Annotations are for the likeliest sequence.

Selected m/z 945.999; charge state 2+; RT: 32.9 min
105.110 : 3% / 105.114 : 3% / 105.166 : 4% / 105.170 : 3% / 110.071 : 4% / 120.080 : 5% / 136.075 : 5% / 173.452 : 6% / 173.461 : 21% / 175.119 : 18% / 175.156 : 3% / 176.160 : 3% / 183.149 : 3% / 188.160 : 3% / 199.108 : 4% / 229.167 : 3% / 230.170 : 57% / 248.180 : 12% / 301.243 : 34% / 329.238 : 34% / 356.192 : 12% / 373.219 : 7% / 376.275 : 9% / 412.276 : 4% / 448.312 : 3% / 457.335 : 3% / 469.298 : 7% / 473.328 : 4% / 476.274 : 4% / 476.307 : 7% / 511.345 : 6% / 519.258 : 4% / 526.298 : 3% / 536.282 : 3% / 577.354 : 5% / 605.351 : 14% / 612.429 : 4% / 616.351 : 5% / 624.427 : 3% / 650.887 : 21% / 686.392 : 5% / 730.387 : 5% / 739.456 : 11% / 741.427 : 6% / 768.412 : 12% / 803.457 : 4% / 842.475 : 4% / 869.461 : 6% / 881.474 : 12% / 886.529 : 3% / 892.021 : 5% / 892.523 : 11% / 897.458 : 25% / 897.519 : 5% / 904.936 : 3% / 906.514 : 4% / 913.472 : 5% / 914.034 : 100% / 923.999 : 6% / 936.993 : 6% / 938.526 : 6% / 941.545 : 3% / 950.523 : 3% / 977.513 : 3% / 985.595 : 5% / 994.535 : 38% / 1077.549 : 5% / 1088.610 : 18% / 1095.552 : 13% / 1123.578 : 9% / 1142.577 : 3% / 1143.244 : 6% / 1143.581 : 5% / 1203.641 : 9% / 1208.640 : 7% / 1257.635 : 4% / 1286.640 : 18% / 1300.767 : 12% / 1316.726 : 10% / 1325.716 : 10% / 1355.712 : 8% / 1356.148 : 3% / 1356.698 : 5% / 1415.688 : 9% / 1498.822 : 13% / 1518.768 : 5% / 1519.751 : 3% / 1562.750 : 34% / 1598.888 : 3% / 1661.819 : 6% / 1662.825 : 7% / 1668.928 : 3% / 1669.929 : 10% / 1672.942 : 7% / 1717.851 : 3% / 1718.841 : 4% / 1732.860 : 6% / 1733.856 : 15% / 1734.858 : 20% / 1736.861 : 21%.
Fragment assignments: {"y1+ +R": 175.119, "y3+ +PT": 373.219, "y4+ +Y": 536.282, "y8+": 994.535, "y9+ +E": 1123.578, "y10+ +Y": 1286.640, "y11+ +E": 1415.688, "y12+ +F": 1562.750, "b1+ +[TMT6plex]-V": 329.238, "b2+ +F": 476.307, "b3+ +E": 605.351, "b4+ +Y": 768.412, "b5+ +E": 897.458, "b7+ +PT": 1095.552, "b8+ +I": 1208.640, "b9+ +F": 1355.712, "b10+ +Y": 1518.768, "y3-NH3+": 356.192, "y4-NH3+": 519.258, "y8-NH3+": 977.513, "b7-H2O+": 1077.549, "a1+": 301.243, "a2+": 448.312, "a3+": 577.354, "a5+": 869.461, "precursor-H2O++": 936.993, "immonium F": 120.080, "immonium Y": 136.075, "cleaved tag": 230.170}
Top hit: [TMT6plex]-VFEYEPTIFYPTR
Reliability: 0.99
Also possible: none close
Elemental formula: C89[13C]4H132N17[15N]O24 | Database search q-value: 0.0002 | Protein: YjeF N-terminal domain-containing protein 3 (YJEFN3, A6XGL0) | Neutral mass: 1889.983 Da | Order not fixed by the main ion series: P6-T7, P11-T12

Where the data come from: Species sampled: Homo sapiens. Experimental condition: material: sperm from semen; clinical group: normal. Enzyme: trypsin. The instrument in this experiment was Orbitrap Fusion; ions were fragmented by HCD.